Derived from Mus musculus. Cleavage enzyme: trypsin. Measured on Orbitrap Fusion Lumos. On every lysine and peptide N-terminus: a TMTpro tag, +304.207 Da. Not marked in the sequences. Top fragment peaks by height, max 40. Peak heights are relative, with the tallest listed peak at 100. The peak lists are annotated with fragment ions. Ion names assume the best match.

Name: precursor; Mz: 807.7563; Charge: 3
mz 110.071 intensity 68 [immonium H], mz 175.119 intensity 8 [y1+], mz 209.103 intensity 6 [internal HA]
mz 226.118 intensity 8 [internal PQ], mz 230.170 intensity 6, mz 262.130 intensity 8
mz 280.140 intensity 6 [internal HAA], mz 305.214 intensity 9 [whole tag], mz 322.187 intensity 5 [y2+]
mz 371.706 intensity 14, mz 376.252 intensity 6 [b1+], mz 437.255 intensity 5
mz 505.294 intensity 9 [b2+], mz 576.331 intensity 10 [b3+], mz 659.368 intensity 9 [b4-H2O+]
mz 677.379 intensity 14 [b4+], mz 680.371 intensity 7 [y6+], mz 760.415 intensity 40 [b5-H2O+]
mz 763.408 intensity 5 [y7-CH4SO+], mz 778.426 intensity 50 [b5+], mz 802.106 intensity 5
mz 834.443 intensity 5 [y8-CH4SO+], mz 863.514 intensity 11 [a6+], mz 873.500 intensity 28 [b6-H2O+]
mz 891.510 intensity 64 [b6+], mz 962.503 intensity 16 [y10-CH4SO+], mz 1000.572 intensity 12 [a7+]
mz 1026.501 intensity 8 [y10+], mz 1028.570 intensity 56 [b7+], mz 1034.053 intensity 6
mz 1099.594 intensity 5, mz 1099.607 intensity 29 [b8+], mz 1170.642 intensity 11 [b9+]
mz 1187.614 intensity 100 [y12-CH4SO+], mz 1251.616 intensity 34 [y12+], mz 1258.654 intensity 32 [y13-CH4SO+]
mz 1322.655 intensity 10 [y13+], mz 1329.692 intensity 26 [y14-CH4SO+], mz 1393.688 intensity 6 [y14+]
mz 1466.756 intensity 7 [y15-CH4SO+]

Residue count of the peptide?
It has 21 residues.

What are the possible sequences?
AEATTLHAAPQGAAM(ox)AVSTFR
Confidence in the match: near certain